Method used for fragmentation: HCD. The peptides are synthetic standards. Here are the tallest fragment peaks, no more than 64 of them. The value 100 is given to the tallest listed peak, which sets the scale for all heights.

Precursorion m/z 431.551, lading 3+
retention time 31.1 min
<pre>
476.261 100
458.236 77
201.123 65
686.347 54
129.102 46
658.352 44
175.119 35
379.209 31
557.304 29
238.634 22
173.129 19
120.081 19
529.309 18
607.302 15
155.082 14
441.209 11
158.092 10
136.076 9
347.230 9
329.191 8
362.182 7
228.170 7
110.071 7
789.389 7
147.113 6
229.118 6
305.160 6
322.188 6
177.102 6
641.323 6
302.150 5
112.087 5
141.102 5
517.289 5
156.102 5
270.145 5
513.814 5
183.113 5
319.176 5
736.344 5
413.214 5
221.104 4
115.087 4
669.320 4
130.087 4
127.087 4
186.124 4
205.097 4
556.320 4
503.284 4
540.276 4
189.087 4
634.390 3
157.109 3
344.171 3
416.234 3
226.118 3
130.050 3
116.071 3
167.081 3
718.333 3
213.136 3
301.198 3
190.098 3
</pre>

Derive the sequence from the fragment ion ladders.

The precursor sits at m/z 431.551 with charge 3+, so the neutral mass is 1291.631 Da.

y ladder from the C-terminus, baseline water + proton = 19.018:
y1 175.119: +156.101 = R
y2 322.188: +147.069 = F
y3 379.209: +57.021 = G
y4 476.261: +97.052 = P
y5 607.302: +131.041 = M
y6 736.344: +129.042 = E
Subtract the last y ion from the whole peptide (MH+): 556.29 = a gap, left open

From the N-terminus, the b series, with one proton (1.007) as its origin:
b? 329.191: +328.184 = a gap, left open
b? 458.236: +129.045 = E
b? 557.304: +99.068 = V
b? 686.347: +129.043 = E

The steps fix <gap 328.184>EVEMPGFR, where a mass stands for residues that they leave open.

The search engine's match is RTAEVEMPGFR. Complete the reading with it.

328.184: RTA, 328.186 by calculation
Whole peptide: calculated 1291.634 Da, measured 1291.631.

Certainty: near certain
Marked peaks:
mz,ion
112.09,immonium R-NH3
120.08,immonium F
127.09,PG-CO internal
155.08,PG internal
157.11,y1-H2O
158.09,y1-NH3
175.12,y1
177.10,GF-CO internal
201.12,EV-CO internal
205.10,GF internal
229.12,EV internal
238.63,y4²⁺
301.20,a3
302.15,PGF internal
305.16,y2-NH3
322.19,y2
329.19,b3
362.18,y3-NH3
379.21,y3
441.21,b4-NH3
458.24,b4
476.26,y4
529.31,a5
540.28,b5-NH3
557.30,b5
607.30,y5
658.35,a6
669.32,b6-NH3
686.35,b6
718.33,y6-H2O
736.34,y6